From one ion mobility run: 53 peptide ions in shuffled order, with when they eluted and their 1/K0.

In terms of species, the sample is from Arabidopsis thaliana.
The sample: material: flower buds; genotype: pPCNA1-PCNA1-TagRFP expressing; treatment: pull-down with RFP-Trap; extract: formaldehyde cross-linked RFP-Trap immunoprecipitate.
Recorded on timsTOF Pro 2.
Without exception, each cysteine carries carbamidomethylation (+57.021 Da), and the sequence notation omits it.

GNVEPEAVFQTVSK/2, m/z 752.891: 46.3 min, 1/K0 0.988
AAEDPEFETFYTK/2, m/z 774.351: 42.7 min, 1/K0 0.996
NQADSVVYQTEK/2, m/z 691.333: 16.2 min, 1/K0 0.947
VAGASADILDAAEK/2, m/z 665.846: 35.9 min, 1/K0 0.933
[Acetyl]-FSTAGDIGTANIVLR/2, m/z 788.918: 65.9 min, 1/K0 1.011
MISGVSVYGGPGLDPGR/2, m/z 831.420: 47.8 min, 1/K0 1.036
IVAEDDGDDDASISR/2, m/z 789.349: 16.2 min, 1/K0 0.986
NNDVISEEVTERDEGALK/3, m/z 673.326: 31.7 min, 1/K0 0.874
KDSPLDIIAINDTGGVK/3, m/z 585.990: 57.8 min, 1/K0 0.795
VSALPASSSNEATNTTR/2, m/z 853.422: 16.5 min, 1/K0 1.051
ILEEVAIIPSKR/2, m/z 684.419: 43.5 min, 1/K0 0.980
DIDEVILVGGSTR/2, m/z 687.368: 52.3 min, 1/K0 0.926
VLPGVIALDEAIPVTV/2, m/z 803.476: 79.2 min, 1/K0 1.028
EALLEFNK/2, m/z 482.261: 39.3 min, 1/K0 0.820
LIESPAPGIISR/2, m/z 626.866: 40.6 min, 1/K0 0.913
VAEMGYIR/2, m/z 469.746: 24.3 min, 1/K0 0.833
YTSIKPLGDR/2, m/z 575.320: 18.6 min, 1/K0 0.885
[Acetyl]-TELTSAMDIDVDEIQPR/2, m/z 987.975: 71.4 min, 1/K0 1.216
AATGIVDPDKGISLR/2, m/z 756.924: 37.0 min, 1/K0 1.041
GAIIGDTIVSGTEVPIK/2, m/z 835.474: 59.1 min, 1/K0 1.056
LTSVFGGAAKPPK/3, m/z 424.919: 25.8 min, 1/K0 0.775
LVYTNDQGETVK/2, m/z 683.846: 16.8 min, 1/K0 0.961
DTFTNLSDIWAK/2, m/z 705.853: 66.8 min, 1/K0 0.959
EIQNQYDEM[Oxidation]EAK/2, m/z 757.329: 13.1 min, 1/K0 0.987
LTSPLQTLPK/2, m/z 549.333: 43.7 min, 1/K0 0.867
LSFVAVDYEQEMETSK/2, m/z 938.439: 56.6 min, 1/K0 1.091
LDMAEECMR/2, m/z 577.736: 22.1 min, 1/K0 0.870
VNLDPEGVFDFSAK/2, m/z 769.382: 67.4 min, 1/K0 0.998
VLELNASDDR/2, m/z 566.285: 23.2 min, 1/K0 0.892
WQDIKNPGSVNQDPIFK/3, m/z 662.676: 42.4 min, 1/K0 0.834
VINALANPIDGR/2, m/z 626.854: 40.1 min, 1/K0 0.918
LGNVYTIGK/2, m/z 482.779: 26.0 min, 1/K0 0.795
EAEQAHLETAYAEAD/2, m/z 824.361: 22.2 min, 1/K0 1.020
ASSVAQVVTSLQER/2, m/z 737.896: 47.4 min, 1/K0 0.990
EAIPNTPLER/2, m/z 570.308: 27.9 min, 1/K0 0.839
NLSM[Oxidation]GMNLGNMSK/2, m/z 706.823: 33.2 min, 1/K0 0.963
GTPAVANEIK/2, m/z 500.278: 19.1 min, 1/K0 0.817
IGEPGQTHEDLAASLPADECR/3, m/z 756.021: 32.6 min, 1/K0 0.884
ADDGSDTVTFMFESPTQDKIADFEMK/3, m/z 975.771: 69.4 min, 1/K0 1.001
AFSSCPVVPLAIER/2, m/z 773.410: 58.1 min, 1/K0 0.999
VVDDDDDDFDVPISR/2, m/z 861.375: 42.3 min, 1/K0 1.035
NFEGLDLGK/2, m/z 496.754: 40.1 min, 1/K0 0.819
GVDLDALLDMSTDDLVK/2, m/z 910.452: 77.1 min, 1/K0 1.123
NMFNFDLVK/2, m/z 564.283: 65.7 min, 1/K0 0.870
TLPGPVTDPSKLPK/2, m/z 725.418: 33.7 min, 1/K0 1.073
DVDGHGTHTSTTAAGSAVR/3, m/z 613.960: 11.7 min, 1/K0 0.826
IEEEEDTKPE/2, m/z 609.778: 11.9 min, 1/K0 0.865
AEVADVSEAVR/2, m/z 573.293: 22.1 min, 1/K0 0.861
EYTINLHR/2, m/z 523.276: 22.4 min, 1/K0 0.836
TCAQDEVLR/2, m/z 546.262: 16.4 min, 1/K0 0.855
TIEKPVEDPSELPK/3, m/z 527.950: 24.2 min, 1/K0 0.828
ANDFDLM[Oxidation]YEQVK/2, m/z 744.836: 37.2 min, 1/K0 0.993
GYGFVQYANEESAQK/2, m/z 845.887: 33.4 min, 1/K0 1.035